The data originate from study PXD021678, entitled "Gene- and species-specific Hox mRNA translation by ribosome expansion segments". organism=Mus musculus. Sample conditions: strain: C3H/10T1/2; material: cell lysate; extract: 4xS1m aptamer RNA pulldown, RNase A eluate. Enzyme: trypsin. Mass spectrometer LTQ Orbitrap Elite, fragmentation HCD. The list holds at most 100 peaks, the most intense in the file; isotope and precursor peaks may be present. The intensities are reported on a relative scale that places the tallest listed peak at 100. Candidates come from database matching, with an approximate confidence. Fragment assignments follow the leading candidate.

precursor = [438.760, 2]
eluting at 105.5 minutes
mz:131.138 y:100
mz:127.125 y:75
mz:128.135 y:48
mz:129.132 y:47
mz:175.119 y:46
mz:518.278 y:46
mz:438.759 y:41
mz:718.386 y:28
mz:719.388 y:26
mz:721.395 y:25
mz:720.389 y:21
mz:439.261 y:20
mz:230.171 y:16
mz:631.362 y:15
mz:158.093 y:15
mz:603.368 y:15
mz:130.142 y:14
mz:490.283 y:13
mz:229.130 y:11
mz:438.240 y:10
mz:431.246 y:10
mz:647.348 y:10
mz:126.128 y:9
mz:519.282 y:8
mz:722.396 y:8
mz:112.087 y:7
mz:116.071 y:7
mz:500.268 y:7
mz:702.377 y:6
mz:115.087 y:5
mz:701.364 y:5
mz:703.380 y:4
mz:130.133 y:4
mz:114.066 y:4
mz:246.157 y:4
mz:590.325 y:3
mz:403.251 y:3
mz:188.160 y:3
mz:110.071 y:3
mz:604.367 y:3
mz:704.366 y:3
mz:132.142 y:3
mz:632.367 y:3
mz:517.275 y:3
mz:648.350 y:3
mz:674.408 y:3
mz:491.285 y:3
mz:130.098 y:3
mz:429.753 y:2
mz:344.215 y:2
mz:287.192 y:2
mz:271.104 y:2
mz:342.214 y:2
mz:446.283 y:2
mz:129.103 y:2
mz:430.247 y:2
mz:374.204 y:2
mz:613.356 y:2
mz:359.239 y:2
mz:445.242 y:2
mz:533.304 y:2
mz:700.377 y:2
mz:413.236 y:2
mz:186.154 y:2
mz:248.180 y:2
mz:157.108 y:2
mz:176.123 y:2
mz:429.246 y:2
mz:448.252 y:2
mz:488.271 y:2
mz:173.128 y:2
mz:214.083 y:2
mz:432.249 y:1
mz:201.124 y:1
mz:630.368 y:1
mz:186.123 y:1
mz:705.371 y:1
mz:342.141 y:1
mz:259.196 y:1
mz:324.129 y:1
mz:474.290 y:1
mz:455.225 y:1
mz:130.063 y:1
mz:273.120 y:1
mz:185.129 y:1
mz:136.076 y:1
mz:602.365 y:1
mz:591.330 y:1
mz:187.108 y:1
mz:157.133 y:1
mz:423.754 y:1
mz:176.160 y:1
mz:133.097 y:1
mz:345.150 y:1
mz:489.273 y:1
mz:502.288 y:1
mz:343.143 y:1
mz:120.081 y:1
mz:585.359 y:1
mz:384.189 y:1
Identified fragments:
175.12	y1 +R
246.16	y2 +A
359.24	y3 +L
533.30	y5 +SS
590.33	y6 +G
287.19	b1 +[TMT6plex]-G
344.22	b2 +G
431.25	b3 +S
518.28	b4 +S
631.36	b5 +L
157.11	y1-H2O
158.09	y1-NH3
229.13	y2-NH3
342.21	y3-NH3
429.25	y4-NH3
413.24	b3-H2O
500.27	b4-H2O
613.36	b5-H2O
259.20	a1
403.25	a3
490.28	a4
603.37	a5
429.75	precursor-H2O++
430.25	precursor-NH3++
438.76	precursor++
157.13	int(LA-CO)
173.13	int(SL-CO)
185.13	int(LA)
201.12	int(SL)
112.09	imm R-NH3
230.17	intact tag
126.13	tag reporter
127.13	tag reporter
128.14	tag reporter
129.13	tag reporter
130.13	tag reporter
130.14	tag reporter
131.14	tag reporter
132.14	tag reporter iso1
176.12	y1 iso1
432.25	b3 iso1
439.26	precursor++ iso1
491.29	a4 iso1
519.28	b4 iso1
591.33	y6 iso1
604.37	a5 iso1
632.37	b5 iso1
Assignment: [TMT6plex]-GGSSLAR
Estimated probability: 0.95
Calculated mass: 875.5028 Da | Bond coverage: 6 of 6 | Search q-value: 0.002 | Protein match: H1.10 linker histone (H1f10, A0A991ENW0) | Residues: 113-119